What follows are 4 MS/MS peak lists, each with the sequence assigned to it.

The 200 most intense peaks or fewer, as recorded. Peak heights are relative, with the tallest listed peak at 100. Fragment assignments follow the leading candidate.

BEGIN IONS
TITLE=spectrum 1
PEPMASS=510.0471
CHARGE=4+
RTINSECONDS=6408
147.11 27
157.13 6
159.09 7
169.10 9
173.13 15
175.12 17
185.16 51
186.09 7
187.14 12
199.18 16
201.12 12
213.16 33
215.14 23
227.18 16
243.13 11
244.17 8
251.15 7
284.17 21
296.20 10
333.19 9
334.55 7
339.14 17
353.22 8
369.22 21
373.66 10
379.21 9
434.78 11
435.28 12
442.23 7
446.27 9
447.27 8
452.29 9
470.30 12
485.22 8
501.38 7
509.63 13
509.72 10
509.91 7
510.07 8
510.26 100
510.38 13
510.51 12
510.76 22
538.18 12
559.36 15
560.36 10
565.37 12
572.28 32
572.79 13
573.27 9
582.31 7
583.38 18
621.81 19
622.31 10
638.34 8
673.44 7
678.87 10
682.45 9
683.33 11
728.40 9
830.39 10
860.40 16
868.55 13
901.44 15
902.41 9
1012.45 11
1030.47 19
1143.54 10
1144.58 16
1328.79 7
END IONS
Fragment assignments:
- y1, 147.11
- y2, 284.17
- b5-H2O, 452.29
- b5, 470.30
- b6-H2O, 565.37
- y9++, 572.28
- y9++ 13C, 572.79
- b6, 583.38
- y10++, 621.81
- y10++ 13C, 622.31
- b7, 682.45
- y5, 683.33
- y6, 830.39
- y7, 901.44
- y8-H2O, 1012.45
- y8, 1030.47
- y9, 1143.54
Peptide call: LGVSLLVIVLEAFHFDHK (99%)
PTMs: none | Precursor error: +6.6 ppm | Intensity explained: 26% | Cleavages seen: 11 of 17 | From protein: Small subunit processome component 20 homolog (UTP20, O75691) | Position in protein: 1672-1689 | Species: Homo sapiens

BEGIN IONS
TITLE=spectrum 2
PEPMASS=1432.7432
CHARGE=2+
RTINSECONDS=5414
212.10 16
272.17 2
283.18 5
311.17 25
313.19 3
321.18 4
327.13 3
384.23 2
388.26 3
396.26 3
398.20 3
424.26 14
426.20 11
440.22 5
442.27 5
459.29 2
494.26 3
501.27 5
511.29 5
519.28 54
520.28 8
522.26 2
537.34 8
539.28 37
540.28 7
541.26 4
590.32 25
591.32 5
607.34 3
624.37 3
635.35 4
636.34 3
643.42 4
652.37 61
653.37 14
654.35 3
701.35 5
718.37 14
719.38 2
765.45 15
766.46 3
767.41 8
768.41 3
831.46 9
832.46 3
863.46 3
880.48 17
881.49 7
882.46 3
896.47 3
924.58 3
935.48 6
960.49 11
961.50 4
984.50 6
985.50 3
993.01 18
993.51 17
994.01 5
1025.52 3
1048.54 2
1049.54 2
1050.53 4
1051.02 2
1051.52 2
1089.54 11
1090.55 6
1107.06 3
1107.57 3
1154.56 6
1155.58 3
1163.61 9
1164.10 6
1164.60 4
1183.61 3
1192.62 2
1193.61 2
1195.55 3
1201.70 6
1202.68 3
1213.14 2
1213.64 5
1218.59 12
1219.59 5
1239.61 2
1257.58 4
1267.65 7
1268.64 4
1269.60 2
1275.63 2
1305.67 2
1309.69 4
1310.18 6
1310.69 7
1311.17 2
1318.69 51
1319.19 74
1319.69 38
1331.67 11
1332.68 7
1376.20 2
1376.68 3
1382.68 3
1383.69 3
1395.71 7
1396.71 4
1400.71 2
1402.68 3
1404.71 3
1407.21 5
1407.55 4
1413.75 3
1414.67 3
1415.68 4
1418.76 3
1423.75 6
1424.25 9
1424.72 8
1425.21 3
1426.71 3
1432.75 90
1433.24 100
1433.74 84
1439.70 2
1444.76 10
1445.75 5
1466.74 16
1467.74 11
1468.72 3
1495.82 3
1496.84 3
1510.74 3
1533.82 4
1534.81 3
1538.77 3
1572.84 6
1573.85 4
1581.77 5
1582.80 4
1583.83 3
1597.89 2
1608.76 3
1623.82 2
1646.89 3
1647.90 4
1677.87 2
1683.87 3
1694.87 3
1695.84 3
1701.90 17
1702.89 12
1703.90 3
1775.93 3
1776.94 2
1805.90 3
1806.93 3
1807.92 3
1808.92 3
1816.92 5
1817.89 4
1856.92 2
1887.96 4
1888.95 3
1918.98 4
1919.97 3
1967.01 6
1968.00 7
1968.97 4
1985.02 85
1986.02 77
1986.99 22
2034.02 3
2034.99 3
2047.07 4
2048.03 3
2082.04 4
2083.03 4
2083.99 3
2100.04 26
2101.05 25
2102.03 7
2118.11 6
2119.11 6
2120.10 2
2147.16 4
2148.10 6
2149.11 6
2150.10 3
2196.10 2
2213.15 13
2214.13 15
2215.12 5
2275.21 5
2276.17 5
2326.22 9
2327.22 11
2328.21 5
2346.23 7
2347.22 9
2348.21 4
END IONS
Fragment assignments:
- PN internal, 212.10
- PNV internal, 311.17
- IQA internal, 313.19
- y3, 321.18
- DPN internal, 327.13
- QAPT internal, 398.20
- PNVL internal, 424.26
- DPNV internal, 426.20
- b4, 440.22
- y5-H2O, 501.27
- a5, 511.29
- y5, 519.28
- y5 13C, 520.28
- b5-NH3, 522.26
- PNVLL internal, 537.34
- b5, 539.28
- b5 13C, 540.28
- PADEK internal, 541.26
- y6, 590.32
- y6 13C, 591.32
- b6-NH3, 635.35
- b6, 652.37
- b6 13C, 653.37
- y7-NH3, 701.35
- y7, 718.37
- y7 13C, 719.38
- b7, 765.45
- b7 13C, 766.46
- b14++, 767.41
- y8, 831.46
- y8 13C, 832.46
- b8-NH3, 863.46
- b8, 880.48
- b8 13C, 881.49
- y17-H2O++, 935.48
- y9, 960.49
- y9 13C, 961.50
- y18-NH3++, 984.50
- y18++, 993.01
- y18++ 13C, 993.51
- y18++ 13C2, 994.01
- y19++, 1050.53
- y19++ 13C, 1051.02
- y19++ 13C2, 1051.52
- y10, 1089.54
- y10 13C, 1090.55
- y20++, 1107.06
- y20++ 13C, 1107.57
- b11, 1163.61
- y22++, 1213.14
- b22-NH3++, 1213.64
- y11, 1218.59
- y11 13C, 1219.59
- b12-NH3, 1275.63
- y24-H2O++, 1309.69
- y24-H2O++ 13C, 1310.18
- y24-H2O++ 13C2, 1310.69
- y24++, 1318.69
- y24++ 13C, 1319.19
- y24++ 13C2, 1319.69
- y12, 1331.67
- y12 13C, 1332.68
- y25++, 1376.20
- prec-H2O++, 1423.75
- prec-H2O++ 13C, 1424.25
- prec++, 1432.75
- prec++ 13C, 1433.24
- prec++ 13C2, 1433.74
- y13, 1444.76
- y13 13C, 1445.75
- b14, 1533.82
- y14, 1572.84
- y14 13C, 1573.85
- b15, 1646.89
- b15 13C, 1647.90
- y15-H2O, 1683.87
- y15, 1701.90
- y15 13C, 1702.89
- y15 13C2, 1703.90
- b16, 1775.93
- b16 13C, 1776.94
- y16, 1816.92
- y17, 1887.96
- y17 13C, 1888.95
- y18-H2O, 1967.01
- y18-H2O 13C, 1968.00
- y18, 1985.02
- y18 13C, 1986.02
- b18, 2034.02
- y19-H2O, 2082.04
- y19, 2100.04
- y19 13C, 2101.05
- y20-NH3, 2196.10
- y21, 2326.22
- y21 13C, 2327.22
- y21 13C2, 2328.21
- b21, 2346.23
- b21 13C, 2347.22
- b21 13C2, 2348.21
Peptide call: IDPNVLLDPADEKLLEEEIQAPTSSK (99%)
PTMs: none | Precursor error: +0.6 ppm | Intensity explained: 77% | Cleavages seen: 21 of 25 | From protein: RNA polymerase II-associated factor 1 homolog (PAF1, Q8N7H5) | Position in protein: 94-119 | Species: Homo sapiens

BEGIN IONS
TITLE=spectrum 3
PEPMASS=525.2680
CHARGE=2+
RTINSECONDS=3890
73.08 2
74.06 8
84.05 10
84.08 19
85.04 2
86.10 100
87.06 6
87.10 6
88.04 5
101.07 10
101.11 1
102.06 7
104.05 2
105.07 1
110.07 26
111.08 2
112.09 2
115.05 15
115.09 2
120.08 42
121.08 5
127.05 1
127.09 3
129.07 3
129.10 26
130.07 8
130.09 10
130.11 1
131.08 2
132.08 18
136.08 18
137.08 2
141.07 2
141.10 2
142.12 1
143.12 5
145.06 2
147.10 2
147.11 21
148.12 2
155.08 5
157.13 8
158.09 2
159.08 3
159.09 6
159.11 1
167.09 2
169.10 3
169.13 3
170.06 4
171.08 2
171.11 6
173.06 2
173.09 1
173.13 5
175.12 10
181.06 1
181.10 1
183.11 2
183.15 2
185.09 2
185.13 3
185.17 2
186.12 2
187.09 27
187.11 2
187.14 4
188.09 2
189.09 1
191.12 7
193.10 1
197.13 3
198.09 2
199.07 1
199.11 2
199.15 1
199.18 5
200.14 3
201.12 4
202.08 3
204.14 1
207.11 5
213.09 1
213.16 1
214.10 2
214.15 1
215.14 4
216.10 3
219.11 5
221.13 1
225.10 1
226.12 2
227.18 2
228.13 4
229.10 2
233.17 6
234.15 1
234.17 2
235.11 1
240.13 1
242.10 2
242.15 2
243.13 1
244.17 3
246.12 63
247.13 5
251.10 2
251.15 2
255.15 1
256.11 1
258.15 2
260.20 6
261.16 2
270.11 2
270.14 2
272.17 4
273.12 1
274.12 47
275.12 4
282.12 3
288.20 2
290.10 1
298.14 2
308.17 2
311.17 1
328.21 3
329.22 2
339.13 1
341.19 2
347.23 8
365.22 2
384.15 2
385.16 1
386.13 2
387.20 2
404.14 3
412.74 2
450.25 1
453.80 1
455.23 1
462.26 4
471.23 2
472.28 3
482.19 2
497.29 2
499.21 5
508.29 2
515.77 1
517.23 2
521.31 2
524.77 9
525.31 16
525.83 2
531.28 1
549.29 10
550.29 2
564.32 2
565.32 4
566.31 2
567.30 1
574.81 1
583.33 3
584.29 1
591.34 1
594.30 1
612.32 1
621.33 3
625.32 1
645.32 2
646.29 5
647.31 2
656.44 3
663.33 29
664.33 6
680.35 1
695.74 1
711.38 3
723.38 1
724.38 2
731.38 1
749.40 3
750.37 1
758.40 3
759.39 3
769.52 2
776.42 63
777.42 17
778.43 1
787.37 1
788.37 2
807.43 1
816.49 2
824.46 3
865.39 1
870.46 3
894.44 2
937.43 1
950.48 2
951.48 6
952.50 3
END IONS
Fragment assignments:
- imm. K-NH3, 84.08
- imm. L/I, 86.10
- imm. N, 87.06
- imm. L/I 13C, 87.10
- imm. D, 88.04
- imm. K, 101.11
- y1-H2O, 129.10
- y1-NH3, 130.09
- y1-H2O 13C, 130.11
- y1, 147.11
- y1 13C, 148.12
- imm. W, 159.09
- SL-CO internal, 173.13
- SL-H2O internal, 183.11
- LN-CO internal, 200.14
- SL internal, 201.12
- NS internal, 202.08
- LN internal, 228.13
- a2, 246.12
- a2 13C, 247.13
- b2-H2O, 256.11
- y2, 260.20
- b2, 274.12
- b2 13C, 275.12
- SDS internal, 290.10
- y3-H2O, 329.22
- y3, 347.23
- b3, 387.20
- NSDS internal, 404.14
- y4, 462.26
- y5-H2O, 531.28
- y5, 549.29
- y5 13C, 550.29
- y6-H2O, 645.32
- y6, 663.33
- y6 13C, 664.33
- y7-H2O, 758.40
- y7-NH3, 759.39
- y7, 776.42
- y7 13C, 777.42
- y7 13C2, 778.43
Peptide call: SWLNSDSLK (99%)
PTMs: none | Precursor error: +2.4 ppm | Intensity explained: 48% | Cleavages seen: 7 of 8 | From protein: Glycosyltransferase 8 domain-containing protein 1 (GLT8D1, Q68CQ7) | Position in protein: 111-119 | Species: Homo sapiens

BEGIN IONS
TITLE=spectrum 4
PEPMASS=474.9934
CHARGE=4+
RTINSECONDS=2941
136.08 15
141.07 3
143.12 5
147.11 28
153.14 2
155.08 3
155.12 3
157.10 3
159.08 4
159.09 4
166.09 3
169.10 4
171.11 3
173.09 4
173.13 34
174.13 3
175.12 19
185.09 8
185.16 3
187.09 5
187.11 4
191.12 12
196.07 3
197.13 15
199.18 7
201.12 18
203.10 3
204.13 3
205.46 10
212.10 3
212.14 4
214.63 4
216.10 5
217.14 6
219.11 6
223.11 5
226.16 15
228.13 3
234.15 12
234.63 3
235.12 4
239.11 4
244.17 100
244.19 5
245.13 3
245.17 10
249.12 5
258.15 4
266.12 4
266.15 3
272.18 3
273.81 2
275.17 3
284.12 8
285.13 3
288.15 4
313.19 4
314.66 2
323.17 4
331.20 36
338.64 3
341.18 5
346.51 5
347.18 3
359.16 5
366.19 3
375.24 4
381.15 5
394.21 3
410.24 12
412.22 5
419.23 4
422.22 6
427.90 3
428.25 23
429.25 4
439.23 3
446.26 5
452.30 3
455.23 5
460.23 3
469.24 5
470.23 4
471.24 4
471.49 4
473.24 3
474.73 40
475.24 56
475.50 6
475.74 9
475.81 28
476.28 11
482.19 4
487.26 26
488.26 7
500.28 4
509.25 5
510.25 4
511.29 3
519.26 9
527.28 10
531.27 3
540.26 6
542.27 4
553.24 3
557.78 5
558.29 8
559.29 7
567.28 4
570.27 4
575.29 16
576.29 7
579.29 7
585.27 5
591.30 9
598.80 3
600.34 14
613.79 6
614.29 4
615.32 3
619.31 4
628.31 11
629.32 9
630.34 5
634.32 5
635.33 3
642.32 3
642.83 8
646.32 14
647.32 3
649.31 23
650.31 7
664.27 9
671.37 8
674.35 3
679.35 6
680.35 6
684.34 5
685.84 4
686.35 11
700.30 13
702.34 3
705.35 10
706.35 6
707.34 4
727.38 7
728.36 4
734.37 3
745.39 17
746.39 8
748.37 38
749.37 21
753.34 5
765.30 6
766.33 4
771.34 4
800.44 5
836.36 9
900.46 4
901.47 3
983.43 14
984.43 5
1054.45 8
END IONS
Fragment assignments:
- y1, 147.11
- b2-H2O, 212.14
- y2-H2O, 226.16
- b4-H2O++, 235.12
- y2, 244.17
- y2 13C, 245.17
- DPA internal, 284.12
- b3-NH3, 341.18
- TQE internal, 359.16
- HQD internal, 381.15
- y4-H2O, 412.22
- b4-H2O, 469.24
- b4-NH3, 470.23
- b4, 487.26
- b4 13C, 488.26
- y5, 527.28
- y10++, 540.26
- b5, 600.34
- y11++, 613.79
- y11++ 13C, 614.29
- b11-H2O++, 619.31
- y6, 642.32
- y12++, 649.31
- b6, 671.37
- b12++, 685.84
- b13++, 734.37
- y7-NH3, 753.34
- b7-H2O, 800.44
Peptide call: KTQELAFATHQDPADPK (90%)
PTMs: none | Precursor error: +3.6 ppm | Intensity explained: 25% | Cleavages seen: 9 of 16 | From protein: Dedicator of cytokinesis protein 7 (DOCK7, Q96N67) | Position in protein: 2003-2019 | Species: Homo sapiens

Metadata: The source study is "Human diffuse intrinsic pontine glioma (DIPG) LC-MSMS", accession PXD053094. The sample derives from Homo sapiens. Whole-cell lysates of DIPG cells immunoprecipitated with anti-Flag affinity gel, eluates run on SDS-PAGE, Coomassie-stained bands excised, in-gel digested and analysed by LC-MS/MS on a Q Exactive HF; database search against human UniProt at 1% FDR. The sample: material: anti-Flag immunoprecipitate from whole-cell lysate; extract: Flag affinity pull-down, SDS-PAGE gel bands. Digestion: trypsin. The instrument in this experiment was Q Exactive HF; ions were fragmented by HCD.